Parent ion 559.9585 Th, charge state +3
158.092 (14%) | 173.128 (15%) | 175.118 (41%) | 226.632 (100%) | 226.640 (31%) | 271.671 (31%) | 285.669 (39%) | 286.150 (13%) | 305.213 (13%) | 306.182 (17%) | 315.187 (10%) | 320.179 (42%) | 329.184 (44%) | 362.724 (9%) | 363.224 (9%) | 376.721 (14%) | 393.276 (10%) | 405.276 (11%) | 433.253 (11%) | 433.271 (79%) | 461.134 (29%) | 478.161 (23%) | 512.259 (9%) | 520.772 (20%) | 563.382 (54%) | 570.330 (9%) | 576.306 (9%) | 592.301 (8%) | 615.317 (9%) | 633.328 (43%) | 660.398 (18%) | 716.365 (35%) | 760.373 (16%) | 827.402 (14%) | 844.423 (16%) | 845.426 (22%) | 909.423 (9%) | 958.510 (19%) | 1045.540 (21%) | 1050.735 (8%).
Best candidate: [+304.2071]-QHSLQM[+15.9949]GSSVQR
Confidence in the match: 99%
Modified residues: a TMTpro tag on the N-terminus and oxidation on M6
Chemical formula: C62[13C]7H117N21[15N]2O23S
Calculated monoisotopic mass: 1676.8589 Da
Precursor error: -3.1 ppm
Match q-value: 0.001
Protein's organism: Mus musculus
Measured neutral mass: 1676.854 Da
Stretches of unproven order: L4-M6, S8-Q11
Fragment assignments: 158.092 (y1-NH3+), 175.118 (y1+), 285.669 (b2++), 286.150 (y2-NH3+), 305.213 (whole tag), 320.179 (b3-H2O++), 329.184 (b3++), 376.721 (b4-H2O++), 405.276 (a1+), 433.271 (b1+), 570.330 (b2+), 576.306 (y5+), 615.317 (y6-H2O+), 633.328 (y6+), 716.365 (y7-CH4SO+), 844.423 (y8-CH4SO+), 1045.540 (b6+)

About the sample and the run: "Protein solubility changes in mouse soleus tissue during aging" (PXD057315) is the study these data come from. Species sampled: Mus musculus. Peptides were produced with trypsin as the protease. Setup: Orbitrap Exploris 480, HCD.